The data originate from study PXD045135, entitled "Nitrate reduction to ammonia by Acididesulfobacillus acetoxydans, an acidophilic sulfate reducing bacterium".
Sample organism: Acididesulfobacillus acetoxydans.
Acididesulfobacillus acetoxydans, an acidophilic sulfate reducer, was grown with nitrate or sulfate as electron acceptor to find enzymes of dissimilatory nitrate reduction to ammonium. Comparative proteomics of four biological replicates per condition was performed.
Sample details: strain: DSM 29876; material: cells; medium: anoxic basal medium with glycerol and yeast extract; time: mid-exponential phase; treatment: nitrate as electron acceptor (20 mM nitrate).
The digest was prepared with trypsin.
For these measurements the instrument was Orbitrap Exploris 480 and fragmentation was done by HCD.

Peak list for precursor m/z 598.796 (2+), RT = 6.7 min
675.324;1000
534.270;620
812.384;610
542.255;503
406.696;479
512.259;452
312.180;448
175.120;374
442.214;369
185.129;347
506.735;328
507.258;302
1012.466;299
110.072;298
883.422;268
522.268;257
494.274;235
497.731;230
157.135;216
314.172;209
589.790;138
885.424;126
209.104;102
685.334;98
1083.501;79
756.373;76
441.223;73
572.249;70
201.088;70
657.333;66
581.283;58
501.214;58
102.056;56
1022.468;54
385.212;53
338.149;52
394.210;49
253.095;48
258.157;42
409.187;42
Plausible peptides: {"LAEAHYAEHR": 0.99}
Formula: C52H77N17O16 | Monoisotopic mass: 1195.5734 Da | Intensity explained: 85% | Bond coverage: 9 of 9 | Termini: one end was not made by the enzyme | Order not fixed by the main ion series: none
Fragment matches: 102.056 immonium E, 110.072 immonium H, 157.135 a2, 175.120 y1, 185.129 b2, 201.088 internal AE, 209.104 internal AH, 312.180 y2, 314.172 b3, 338.149 internal EAH, 385.212 b4, 406.696 y6²⁺, 409.187 internal AEAH, 441.223 y3, 442.214 y7²⁺, 494.274 a5, 497.731 y8-H2O²⁺, 501.214 internal EAHY, 506.735 y8²⁺, 512.259 y4, 522.268 b5, 542.255 y9²⁺, 589.790 precursor-H2O²⁺, 675.324 y5, 685.334 b6, 756.373 b7, 812.384 y6, 883.422 y7, 1012.466 y8, 1022.468 b9, 1083.501 y9